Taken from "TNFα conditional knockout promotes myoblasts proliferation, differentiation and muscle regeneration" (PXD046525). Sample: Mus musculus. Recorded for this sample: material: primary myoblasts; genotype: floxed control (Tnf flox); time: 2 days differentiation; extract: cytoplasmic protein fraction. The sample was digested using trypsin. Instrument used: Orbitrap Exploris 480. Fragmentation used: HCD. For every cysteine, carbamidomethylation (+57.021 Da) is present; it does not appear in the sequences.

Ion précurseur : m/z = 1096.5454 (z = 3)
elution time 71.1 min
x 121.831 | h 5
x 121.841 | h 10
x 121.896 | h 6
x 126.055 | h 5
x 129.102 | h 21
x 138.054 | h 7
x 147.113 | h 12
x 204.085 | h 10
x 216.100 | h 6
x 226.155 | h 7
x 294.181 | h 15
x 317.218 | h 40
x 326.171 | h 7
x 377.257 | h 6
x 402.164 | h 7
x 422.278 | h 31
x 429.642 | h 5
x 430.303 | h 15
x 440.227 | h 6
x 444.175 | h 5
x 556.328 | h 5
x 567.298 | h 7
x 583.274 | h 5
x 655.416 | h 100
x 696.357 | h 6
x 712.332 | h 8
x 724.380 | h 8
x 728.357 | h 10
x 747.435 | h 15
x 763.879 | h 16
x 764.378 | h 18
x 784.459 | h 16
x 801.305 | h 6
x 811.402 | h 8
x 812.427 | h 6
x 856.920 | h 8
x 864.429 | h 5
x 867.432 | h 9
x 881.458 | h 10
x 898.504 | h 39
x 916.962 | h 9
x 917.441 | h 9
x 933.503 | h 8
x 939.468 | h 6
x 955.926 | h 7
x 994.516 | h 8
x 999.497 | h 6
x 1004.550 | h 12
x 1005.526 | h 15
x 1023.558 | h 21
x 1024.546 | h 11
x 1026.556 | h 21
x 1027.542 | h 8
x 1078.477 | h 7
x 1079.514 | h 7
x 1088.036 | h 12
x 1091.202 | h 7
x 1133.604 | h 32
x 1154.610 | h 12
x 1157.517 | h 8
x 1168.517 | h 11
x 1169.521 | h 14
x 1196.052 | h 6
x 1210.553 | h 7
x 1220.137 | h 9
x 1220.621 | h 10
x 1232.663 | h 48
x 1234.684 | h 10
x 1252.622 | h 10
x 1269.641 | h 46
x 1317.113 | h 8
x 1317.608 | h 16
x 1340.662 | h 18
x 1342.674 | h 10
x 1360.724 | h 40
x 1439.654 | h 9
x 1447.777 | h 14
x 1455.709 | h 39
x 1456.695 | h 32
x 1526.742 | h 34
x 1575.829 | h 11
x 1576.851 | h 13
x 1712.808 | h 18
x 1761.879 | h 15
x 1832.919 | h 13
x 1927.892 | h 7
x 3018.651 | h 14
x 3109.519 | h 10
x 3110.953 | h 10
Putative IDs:
1. KPPVPLDWAEVQSQGEAN(deam)ADQQNEPQLGLK (secure)
Modified residues: deamidation on N18; Monoisotopic mass: 3286.6106 Da; Error: +1.1 ppm; Intensity explained: 69%; Bond coverage: 22 of 29; Taxon: Mus musculus; Neutral mass: 3286.614 Da
Labelled peaks: {"147.11": "y(1) +K", "317.22": "y(3) +GL", "430.30": "y(4) +L", "655.42": "y(6) +PQ", "784.46": "y(7) +E", "898.50": "y(8) +N", "1026.56": "y(9) +Q", "1154.61": "y(10) +Q", "1269.64": "y(11) +D", "1340.66": "y(12) +A", "1455.71": "y(13) +N(deam)", "728.36": "y(13)^2", "1526.74": "y(14) +A", "763.88": "y(14)^2", "1712.81": "y(16) +GE", "856.92": "y(16)^2", "1927.89": "y(18) +SQ", "226.16": "b(2) +KP", "422.28": "b(4) +PV", "747.44": "b(7) +PLD", "933.50": "b(8) +W", "1004.55": "b(9) +A", "1133.60": "b(10) +E", "567.30": "b(10)^2", "1232.66": "b(11) +V", "1360.72": "b(12) +Q", "1447.78": "b(13) +S", "724.38": "b(13)^2", "1575.83": "b(14) +Q", "1761.88": "b(16) +GE", "881.46": "b(16)^2", "1832.92": "b(17) +A", "916.96": "b(17)^2", "1317.11": "b(24)^2", "129.10": "y(1)-H2O", "1252.62": "y(11)-NH3", "955.93": "y(18)-NH3^2", "1169.52": "y(22)-NH3^2", "216.10": "int(QS)", "294.18": "int(PPV)", "326.17": "int(PLD)", "402.16": "int(SQGE)", "712.33": "int(PLDWAE)", "764.38": "y(14)^2 isotope", "1317.61": "b(24)^2 isotope"}